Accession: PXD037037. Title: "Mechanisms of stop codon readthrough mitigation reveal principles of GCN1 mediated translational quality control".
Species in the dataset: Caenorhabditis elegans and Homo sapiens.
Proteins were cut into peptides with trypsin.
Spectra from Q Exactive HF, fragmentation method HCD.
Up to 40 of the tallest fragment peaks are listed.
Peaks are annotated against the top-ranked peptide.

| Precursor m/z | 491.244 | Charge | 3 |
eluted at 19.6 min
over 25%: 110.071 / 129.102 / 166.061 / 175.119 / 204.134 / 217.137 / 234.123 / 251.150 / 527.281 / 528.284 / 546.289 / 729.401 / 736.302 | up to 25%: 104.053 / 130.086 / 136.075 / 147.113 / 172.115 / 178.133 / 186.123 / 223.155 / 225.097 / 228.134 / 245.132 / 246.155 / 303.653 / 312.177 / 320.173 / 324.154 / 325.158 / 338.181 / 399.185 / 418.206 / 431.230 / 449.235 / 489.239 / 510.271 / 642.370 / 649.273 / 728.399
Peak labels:
175.119 → y1+
312.177 → y2+
449.235 → y3+
546.289 → y4+
228.134 → b2+
728.399 → y6-H2O+
104.053 → M immonium
110.071 → H immonium
Match: LNVHM[Oxidation]DSIPHHR, 0.90
PTMs: oxidation on M5 | Formula: C62H98N22O18S | Theoretical neutral mass: 1470.7150 Da | Matched intensity: 26% | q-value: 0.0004 | From protein: Thioredoxin reductase-like selenoprotein T (SELENOT, P62341) | Organism: Homo sapiens | Precursor neutral mass: 1470.710 Da